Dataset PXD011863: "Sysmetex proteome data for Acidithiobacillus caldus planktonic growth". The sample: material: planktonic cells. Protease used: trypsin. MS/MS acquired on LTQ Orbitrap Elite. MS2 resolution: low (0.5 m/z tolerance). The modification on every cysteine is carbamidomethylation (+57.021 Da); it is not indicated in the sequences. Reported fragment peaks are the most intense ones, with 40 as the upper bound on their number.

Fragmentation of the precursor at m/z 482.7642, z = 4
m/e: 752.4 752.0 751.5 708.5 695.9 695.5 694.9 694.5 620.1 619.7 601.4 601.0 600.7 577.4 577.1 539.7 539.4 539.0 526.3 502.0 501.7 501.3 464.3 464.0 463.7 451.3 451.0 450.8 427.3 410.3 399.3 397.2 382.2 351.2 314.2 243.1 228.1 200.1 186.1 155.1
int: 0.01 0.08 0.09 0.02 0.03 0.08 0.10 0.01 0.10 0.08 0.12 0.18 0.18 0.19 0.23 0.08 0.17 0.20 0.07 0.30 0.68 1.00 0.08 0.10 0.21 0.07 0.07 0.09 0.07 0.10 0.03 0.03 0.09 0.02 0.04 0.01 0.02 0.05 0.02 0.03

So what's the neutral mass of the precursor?
That works out to 1927.028 Da: (m/z − 1.00728) × 4.

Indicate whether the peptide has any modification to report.
The answer is no.

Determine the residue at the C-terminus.
Arginine, i.e. R.

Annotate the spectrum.
y13^3 501.3
y15^3 577.1
y12^3 463.7
y14^3 539.0
y16^3 601.0
b5-NH3 410.3
y17^3 620.1
y12^2 or b14^2 694.9
y13^2 751.5
b5 427.3
y9^2 526.3
b3 200.1
b4 314.2
y10^3 397.2
a5 399.3

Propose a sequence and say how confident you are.
#1 AGANIITVHPEATIHLDR [0.99]

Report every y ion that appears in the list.
y9, y10, y12, y13, y14, y15, y16 and y17.

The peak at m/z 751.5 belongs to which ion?
m/z 751.5, ion y13^2, the last 13 residues (ITVHPEATIHLDR), charge 2+.